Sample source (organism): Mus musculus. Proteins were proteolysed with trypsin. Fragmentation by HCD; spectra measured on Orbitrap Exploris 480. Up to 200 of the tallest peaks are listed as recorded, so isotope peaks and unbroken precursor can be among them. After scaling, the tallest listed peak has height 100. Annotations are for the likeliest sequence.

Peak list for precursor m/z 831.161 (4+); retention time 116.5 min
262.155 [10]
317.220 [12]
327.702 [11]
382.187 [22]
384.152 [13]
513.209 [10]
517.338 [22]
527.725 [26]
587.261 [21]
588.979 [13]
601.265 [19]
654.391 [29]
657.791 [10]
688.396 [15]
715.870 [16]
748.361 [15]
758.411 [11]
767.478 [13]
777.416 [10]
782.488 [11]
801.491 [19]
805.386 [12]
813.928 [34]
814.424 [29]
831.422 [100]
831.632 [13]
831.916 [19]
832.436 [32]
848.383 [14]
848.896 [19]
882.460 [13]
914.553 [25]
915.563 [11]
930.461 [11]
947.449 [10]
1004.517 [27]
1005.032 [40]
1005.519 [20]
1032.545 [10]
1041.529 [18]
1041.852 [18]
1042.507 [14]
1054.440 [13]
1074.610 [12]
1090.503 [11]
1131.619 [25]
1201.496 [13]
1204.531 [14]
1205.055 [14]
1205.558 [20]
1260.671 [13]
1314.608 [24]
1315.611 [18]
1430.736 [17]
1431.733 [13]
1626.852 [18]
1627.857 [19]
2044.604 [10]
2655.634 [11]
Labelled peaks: 317.22 [y3], 327.70 [y6++], 382.19 [internal PFH], 517.34 [y5], 527.73 [b9++], 601.27 [b10++], 654.39 [y6], 657.79 [b11++], 715.87 [y13++], 767.48 [y7], 813.93 [y15++], 814.42 [y15++ M+1], 848.38 [b14++], 882.46 [y16++], 914.55 [y8], 915.56 [y8 M+1], 1004.52 [y18++], 1054.44 [b9], 1201.50 [b10], 1204.53 [b21++], 1314.61 [b11], 1315.61 [b11 M+1], 1430.74 [y13], 1431.73 [y13 M+1], 1626.85 [y15], 1627.86 [y15 M+1]
Possible sequences:
1) AESDEEKQHFIPFHPVSAENDFLHSLLGK [probable]
Modified residues: none | Molecular formula: C150H221N39O47 | Bonds covered: 11 of 28 | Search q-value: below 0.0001 | Source protein: Dedicator of cytokinesis protein 2 (Dock2, Q8C3J5) | Residues: 338-366